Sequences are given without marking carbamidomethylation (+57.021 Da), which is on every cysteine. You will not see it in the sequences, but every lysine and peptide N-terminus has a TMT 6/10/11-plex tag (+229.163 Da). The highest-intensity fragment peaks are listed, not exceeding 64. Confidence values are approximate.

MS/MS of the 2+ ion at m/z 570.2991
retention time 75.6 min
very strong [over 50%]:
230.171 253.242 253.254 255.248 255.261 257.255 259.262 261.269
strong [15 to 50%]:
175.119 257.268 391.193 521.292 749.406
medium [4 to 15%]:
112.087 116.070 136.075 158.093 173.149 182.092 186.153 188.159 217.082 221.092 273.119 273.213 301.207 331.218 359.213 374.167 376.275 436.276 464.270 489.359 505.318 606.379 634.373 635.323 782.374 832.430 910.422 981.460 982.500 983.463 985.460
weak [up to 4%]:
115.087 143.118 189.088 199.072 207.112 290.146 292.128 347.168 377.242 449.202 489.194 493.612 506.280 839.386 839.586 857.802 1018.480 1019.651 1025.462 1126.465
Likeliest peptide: AYGLDTDR
Posterior probability: 99%
Close rivals: none found
Mods: only the fixed ones | Elemental formula: C46[13C]4H79N12[15N]O17 | Calculated mass: 1138.5821 Da | Backbone bonds with an ion: 7 of 7 | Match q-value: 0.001 | Neutral mass: 1138.584 Da
Peak assignments:
immonium R-17 112.09
immonium Y 136.08
y1-17 158.09
y1 175.12
intact tag 230.17
y2-17 273.12
a1 273.21
y2 290.15
b1 301.21
y3-17 374.17
y3 391.19
a2 436.28
internal YGLD 449.20
b2 464.27
y4-17 489.19
b3 521.29
a4 606.38
b4 634.37
b5 749.41
y7 839.39

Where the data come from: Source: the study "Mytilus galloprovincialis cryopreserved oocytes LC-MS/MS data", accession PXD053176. The sample derives from Mytilus galloprovincialis. The sample: material: oocytes; multiplexed conditions: seawater control, DMSO 1.5 M, ethylene glycol 1.5 M, each cryoprotectant with flash freezing or monitored slow freezing; fraction: 2. Protein cleavage by trypsin. Instrument = LTQ Orbitrap Elite.